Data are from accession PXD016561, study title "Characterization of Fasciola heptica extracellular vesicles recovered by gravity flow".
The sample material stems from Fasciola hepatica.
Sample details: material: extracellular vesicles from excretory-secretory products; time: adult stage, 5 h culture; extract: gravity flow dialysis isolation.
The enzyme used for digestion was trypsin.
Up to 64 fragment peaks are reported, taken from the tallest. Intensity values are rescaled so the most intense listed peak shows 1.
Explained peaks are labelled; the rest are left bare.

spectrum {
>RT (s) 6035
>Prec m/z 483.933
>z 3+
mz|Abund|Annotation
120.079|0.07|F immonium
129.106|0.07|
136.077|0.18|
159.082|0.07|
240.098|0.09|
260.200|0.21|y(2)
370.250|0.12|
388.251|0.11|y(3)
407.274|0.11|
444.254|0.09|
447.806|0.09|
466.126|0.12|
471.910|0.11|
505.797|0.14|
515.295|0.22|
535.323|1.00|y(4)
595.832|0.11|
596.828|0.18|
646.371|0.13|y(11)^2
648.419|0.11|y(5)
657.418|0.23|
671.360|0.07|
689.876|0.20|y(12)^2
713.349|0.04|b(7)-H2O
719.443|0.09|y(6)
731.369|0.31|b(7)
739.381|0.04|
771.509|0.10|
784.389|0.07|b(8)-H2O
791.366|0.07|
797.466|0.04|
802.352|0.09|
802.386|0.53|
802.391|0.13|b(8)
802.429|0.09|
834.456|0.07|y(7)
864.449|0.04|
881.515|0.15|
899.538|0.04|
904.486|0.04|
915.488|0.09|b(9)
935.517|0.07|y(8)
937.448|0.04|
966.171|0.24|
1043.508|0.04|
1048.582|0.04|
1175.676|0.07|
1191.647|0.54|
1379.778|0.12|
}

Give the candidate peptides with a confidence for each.
ASDKLTDALFQLK
Est. probability: 90%